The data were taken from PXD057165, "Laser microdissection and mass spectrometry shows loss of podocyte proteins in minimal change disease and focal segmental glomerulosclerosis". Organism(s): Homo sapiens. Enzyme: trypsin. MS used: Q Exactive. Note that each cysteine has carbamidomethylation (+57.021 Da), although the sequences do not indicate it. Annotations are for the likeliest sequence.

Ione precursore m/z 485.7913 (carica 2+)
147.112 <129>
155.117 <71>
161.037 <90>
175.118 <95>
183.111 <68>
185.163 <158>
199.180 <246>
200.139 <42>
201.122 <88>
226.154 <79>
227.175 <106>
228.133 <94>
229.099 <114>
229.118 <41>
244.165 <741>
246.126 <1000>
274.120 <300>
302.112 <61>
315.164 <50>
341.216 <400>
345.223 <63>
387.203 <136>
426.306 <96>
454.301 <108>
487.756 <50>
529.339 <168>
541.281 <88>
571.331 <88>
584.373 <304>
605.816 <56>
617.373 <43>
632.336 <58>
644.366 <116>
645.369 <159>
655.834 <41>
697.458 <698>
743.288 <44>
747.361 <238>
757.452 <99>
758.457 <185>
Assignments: 147.112 -> y1 +K, 244.165 -> y2 +P, 584.373 -> y5 +LNI, 697.458 -> y6 +L, 274.120 -> b2 +CL, 387.203 -> b3 +L, 226.154 -> y2-H2O, 246.126 -> a2, 199.180 -> int. LL-CO, 200.139 -> int. LN-CO, 227.175 -> int. LL, 228.133 -> int. LN, 341.216 -> int. LLN, 454.301 -> int. LLLN
Assignment: CLLLNIPK - 98%
PTMs: only the fixed ones | Theoretical neutral mass: 969.5681 Da | Precursor error: -0.1 ppm | Cleavages seen: 4 of 7 | Organism: Homo sapiens | Order not fixed by the main ion series: C1-L2, L4-I6